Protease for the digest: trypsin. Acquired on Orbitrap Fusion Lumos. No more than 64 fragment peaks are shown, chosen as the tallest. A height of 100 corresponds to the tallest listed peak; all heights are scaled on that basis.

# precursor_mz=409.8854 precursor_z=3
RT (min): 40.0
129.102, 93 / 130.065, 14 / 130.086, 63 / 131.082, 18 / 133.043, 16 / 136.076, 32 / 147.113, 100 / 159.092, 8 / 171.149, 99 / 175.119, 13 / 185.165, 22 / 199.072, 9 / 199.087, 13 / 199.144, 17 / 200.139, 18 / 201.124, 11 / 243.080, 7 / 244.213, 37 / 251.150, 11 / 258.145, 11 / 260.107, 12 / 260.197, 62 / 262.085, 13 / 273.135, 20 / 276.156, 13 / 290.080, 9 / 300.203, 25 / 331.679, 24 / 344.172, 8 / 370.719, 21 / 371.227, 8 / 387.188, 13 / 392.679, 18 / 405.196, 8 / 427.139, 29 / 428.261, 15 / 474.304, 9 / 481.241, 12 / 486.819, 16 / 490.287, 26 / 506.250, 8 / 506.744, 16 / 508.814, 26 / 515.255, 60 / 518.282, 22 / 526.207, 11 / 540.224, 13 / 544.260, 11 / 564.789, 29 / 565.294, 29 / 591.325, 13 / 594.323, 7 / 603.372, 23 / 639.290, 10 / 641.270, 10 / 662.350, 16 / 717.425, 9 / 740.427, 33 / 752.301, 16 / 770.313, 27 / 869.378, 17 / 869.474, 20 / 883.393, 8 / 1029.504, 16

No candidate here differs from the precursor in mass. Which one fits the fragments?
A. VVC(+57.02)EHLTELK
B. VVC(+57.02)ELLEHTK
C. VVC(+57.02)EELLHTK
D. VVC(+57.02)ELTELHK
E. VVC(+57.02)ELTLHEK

A: VVC(+57.02)EHLTELK.

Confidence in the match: 99%
Annotation: 147.113 (y1) | 171.149 (a2) | 129.102 (y1-H2O) | 130.086 (y1-NH3) | 260.197 (y2) | 515.255 (y8²⁺) | 740.427 (y6) | 565.294 (y9²⁺+i) | 427.139 (int. C(+57.02)EH) | 564.789 (y9²⁺) | 490.287 (y4) | 603.372 (y5) | 370.719 (y6²⁺) | 869.474 (y7) | 199.144 (b2) | 133.043 (imm(C(cam))) | 1029.504 (y8) | 506.744 (y8-NH3²⁺) | 540.224 (int. C(+57.02)EHL) | 262.085 (int. C(+57.02)E-CO) | 260.107 (int. VC(+57.02)) | 481.241 (int. EHLT) | 251.150 (int. HL) | 526.207 (int. VC(+57.02)EH) | 290.080 (int. C(+57.02)E) | 371.227 (y3-H2O) | 506.250 (y8-H2O²⁺)